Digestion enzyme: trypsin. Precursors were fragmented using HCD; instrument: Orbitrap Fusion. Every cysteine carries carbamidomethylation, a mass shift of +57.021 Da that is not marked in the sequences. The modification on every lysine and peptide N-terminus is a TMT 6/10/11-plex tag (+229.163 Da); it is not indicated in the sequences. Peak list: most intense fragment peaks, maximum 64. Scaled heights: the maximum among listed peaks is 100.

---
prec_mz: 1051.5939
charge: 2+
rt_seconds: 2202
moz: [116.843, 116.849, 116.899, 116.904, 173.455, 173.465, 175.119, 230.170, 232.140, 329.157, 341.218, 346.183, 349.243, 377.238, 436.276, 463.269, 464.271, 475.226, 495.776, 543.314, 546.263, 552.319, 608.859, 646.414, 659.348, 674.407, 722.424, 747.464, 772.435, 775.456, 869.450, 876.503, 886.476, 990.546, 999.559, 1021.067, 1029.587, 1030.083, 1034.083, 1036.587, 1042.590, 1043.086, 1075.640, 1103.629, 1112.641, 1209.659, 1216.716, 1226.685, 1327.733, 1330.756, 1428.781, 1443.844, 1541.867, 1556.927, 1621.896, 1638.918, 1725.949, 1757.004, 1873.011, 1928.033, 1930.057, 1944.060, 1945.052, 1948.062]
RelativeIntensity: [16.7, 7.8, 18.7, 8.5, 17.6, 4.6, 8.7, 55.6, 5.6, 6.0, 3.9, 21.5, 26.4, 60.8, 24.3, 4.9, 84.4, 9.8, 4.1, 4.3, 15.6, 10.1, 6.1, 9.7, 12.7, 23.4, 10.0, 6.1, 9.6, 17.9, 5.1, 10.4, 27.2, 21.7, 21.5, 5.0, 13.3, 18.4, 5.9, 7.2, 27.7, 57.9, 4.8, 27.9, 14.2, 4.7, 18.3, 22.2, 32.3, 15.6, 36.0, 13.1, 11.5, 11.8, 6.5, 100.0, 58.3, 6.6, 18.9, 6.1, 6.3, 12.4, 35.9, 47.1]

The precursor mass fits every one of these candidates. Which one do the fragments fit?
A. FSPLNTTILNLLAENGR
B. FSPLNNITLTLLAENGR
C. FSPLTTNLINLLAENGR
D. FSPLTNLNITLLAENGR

Best fit: C
b and y ion matches: 25 for A, 19 for B, 28 for C and 21 for D.

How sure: 99%
Peak assignments: 175.119: y1; 230.170: whole tag; 232.140: y2; 329.157: y3-NH3; 341.218: internal NLI; 346.183: y3; 349.243: a1; 377.238: b1; 436.276: a2; 464.271: b2; 475.226: y4; 543.314: b3-H2O; 546.263: y5; 646.414: a4; 659.348: y6; 674.407: b4; 747.464: a5; 772.435: y7; 775.456: b5; 869.450: y8-NH3; 876.503: b6; 886.476: y8; 990.546: b7; 999.559: y9; 1042.590: parent-H2O++; 1043.086: parent-NH3++; 1075.640: a8; 1103.629: b8; 1112.641: y10; 1209.659: y11-NH3; 1216.716: b9; 1226.685: y11; 1327.733: y12; 1330.756: b10; 1428.781: y13; 1443.844: b11; 1541.867: y14; 1556.927: b12; 1621.896: y15-NH3; 1638.918: y15; 1725.949: y16; 1757.004: b14